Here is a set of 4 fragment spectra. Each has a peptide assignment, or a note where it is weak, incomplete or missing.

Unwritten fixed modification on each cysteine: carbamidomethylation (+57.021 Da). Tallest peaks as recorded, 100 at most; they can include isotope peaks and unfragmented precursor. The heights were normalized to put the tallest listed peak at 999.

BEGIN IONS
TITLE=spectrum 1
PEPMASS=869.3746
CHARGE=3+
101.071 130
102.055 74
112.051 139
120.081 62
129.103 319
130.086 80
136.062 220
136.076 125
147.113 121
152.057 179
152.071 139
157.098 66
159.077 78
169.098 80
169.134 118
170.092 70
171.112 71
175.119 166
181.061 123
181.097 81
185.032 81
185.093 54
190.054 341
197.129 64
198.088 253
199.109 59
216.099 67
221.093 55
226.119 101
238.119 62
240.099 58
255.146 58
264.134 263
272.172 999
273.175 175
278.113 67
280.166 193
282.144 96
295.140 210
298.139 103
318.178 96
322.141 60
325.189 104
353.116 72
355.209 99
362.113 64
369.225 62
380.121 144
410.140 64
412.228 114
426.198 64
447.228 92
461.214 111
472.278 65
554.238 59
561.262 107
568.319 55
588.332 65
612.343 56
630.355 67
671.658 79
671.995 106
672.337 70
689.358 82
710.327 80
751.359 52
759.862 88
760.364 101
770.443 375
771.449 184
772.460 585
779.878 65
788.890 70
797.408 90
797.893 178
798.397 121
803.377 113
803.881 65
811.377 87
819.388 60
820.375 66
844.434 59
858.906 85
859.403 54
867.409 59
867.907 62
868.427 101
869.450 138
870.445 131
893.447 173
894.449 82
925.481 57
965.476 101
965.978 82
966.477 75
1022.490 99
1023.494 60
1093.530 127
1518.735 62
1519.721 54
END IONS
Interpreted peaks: no ion series assigned
Assignment: no reliable match

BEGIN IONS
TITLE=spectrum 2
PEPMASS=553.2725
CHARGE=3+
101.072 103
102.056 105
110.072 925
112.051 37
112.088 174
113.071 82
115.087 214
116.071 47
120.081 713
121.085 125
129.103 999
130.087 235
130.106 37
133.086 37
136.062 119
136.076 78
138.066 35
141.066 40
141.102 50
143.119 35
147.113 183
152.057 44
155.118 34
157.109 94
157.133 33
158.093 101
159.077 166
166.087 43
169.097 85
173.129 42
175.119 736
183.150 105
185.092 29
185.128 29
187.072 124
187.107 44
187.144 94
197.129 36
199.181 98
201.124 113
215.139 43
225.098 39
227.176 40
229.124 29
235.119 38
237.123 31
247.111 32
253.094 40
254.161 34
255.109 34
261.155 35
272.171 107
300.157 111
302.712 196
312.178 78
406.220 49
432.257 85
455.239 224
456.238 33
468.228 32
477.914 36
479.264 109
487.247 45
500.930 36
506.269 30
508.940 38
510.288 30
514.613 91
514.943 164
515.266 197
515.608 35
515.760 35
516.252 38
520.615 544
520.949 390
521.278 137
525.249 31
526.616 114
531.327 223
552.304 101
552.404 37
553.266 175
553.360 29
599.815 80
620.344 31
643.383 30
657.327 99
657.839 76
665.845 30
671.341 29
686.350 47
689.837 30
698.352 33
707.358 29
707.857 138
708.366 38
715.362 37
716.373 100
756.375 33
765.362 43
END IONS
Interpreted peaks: no ion series assigned
Assignment: no reliable match

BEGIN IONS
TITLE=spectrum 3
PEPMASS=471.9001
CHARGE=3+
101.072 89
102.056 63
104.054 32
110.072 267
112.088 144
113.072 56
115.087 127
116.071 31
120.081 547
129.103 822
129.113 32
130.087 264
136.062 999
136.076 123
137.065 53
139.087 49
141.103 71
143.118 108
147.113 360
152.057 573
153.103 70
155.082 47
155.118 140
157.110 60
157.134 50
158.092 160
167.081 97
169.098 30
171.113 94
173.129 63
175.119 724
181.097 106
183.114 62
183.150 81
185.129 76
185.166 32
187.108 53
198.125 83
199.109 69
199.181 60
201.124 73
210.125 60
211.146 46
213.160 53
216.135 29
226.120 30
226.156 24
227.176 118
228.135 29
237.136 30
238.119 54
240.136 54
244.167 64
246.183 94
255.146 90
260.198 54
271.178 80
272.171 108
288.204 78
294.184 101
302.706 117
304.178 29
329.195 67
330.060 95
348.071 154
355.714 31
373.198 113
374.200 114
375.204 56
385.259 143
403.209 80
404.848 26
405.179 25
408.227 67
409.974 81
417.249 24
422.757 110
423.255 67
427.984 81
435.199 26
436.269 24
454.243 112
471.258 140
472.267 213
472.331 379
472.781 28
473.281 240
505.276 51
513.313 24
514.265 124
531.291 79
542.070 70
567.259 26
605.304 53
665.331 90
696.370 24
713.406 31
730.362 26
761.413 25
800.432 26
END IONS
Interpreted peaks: no ion series assigned
Assignment: none found

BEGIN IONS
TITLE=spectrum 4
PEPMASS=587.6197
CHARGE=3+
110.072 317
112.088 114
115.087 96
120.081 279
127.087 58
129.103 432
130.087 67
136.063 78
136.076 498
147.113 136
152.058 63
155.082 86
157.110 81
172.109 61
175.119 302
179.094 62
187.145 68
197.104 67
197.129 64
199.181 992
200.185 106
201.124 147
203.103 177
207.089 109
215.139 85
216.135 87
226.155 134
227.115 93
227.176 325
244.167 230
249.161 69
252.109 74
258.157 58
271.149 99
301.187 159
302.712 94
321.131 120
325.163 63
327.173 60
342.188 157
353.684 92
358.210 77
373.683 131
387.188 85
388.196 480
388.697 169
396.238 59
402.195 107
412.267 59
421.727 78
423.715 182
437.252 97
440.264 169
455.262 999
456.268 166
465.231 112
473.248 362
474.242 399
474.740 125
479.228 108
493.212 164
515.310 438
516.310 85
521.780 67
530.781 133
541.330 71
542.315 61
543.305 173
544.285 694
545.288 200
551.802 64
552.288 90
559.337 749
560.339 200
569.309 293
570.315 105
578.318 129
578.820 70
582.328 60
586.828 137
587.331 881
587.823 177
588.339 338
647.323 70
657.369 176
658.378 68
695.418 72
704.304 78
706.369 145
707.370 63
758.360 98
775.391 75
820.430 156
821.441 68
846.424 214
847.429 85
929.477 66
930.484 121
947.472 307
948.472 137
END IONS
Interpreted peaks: no ion series assigned
Assignment: unknown

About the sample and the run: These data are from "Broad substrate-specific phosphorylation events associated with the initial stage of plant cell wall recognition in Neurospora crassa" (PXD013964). Sample origin: Neurospora crassa. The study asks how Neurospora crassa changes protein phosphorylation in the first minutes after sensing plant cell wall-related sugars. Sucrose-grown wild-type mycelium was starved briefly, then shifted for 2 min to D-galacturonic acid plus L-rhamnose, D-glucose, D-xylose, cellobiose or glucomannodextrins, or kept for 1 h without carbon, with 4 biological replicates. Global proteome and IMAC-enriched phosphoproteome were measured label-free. The digesting enzyme was trypsin. Measured on Q Exactive.